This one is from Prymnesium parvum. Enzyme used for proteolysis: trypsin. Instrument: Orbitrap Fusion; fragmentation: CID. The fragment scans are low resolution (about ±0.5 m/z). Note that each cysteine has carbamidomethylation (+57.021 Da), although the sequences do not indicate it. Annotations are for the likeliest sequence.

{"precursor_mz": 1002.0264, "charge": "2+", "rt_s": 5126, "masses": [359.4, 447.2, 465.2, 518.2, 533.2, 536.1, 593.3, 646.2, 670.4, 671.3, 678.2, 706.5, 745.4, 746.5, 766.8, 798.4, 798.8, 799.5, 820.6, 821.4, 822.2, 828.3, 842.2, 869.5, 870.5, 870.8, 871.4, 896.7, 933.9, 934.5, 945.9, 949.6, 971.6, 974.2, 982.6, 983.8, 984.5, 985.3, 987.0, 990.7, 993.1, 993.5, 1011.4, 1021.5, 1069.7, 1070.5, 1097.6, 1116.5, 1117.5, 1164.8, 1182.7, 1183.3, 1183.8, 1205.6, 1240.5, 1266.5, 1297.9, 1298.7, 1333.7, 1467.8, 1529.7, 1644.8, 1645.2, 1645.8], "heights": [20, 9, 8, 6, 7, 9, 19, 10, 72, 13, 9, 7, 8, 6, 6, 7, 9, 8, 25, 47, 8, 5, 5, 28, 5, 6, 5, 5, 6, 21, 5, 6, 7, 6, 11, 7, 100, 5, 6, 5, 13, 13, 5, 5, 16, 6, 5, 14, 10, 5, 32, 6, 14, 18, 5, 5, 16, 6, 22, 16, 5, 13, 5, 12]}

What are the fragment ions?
{"y3": 359.4, "b4-18": 447.2, "b4": 465.2, "b5-18": 518.2, "b6": 593.3, "y6": 670.4, "y6+i": 671.3, "y7": 798.4, "y16(2+)": 820.6, "b8": 821.4, "b8+i": 822.2, "y8": 869.5, "y8+i": 870.5, "b9": 934.5, "y9": 982.6, "parent-18(2+)": 993.1, "b10": 1021.5, "y10": 1069.7, "y10+i": 1070.5, "b11-18": 1116.5, "y11-18": 1164.8, "y11": 1182.7, "b12": 1205.6, "y12": 1297.9, "y12+i": 1298.7, "b13": 1333.7, "y14": 1467.8, "b15": 1529.7, "b16": 1644.8}

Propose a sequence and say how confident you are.
#1 [Gln->pyro-Glu]-QHDTAGLDLSIAKPVDAIR, probability 99%

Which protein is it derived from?
Isocitrate dehydrogenase (NADP(+)) (AB1Y20_004663, A0AB34IZW7), residues 522 to 540.

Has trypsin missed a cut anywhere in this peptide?
Zero.

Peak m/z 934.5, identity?
The peak at m/z 934.5 is the ion b9, which here means the first 9 residues (QHDTAGLDL), charge 1+.